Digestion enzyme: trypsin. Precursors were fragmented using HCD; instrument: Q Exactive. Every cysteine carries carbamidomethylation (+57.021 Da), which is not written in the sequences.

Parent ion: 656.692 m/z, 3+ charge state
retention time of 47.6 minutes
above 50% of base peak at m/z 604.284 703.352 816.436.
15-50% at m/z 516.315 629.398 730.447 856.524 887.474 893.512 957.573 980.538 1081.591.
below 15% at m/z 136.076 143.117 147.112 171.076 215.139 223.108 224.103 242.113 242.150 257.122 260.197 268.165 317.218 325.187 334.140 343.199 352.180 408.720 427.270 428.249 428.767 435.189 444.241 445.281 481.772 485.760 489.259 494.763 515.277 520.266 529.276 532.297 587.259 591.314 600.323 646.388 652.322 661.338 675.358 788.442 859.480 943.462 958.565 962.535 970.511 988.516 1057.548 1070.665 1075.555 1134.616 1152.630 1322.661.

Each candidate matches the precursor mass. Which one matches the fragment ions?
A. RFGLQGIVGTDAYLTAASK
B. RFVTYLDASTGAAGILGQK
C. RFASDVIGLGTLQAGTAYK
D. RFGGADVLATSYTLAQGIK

(D)
A count of matched b and y ions gives 1 for A, 2 for B, 1 for C and 22 for D.

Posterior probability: 99%
Fragment matches: b7 703.352, b6 604.284, b8 816.436, y7 730.447, y8 893.512, b9 887.474, y9 980.538, y10 1081.591, y5 516.315, y6 629.398, Y immonium 136.076, a8 788.442, y11 1152.630, y3 317.218, b8++ 408.720, a9 859.480, b11-H2O 1057.548, y11-H2O 1134.616, b9++ 444.241, y4 445.281, b11-H2O++ 529.276, y1 147.112, b11 1075.555, b10 988.516, b10-H2O 970.511, b7++ 352.180, int TL 215.139, y9-H2O 962.535, b10++ 494.763, a7 675.358, int AQG 257.122, y4-NH3 428.249, b10-H2O++ 485.760, y2 260.197, b6-NH3 587.259, b5 489.259, b13-H2O++ 661.338, y10-H2O++ 532.297, y9-H2O++ 481.772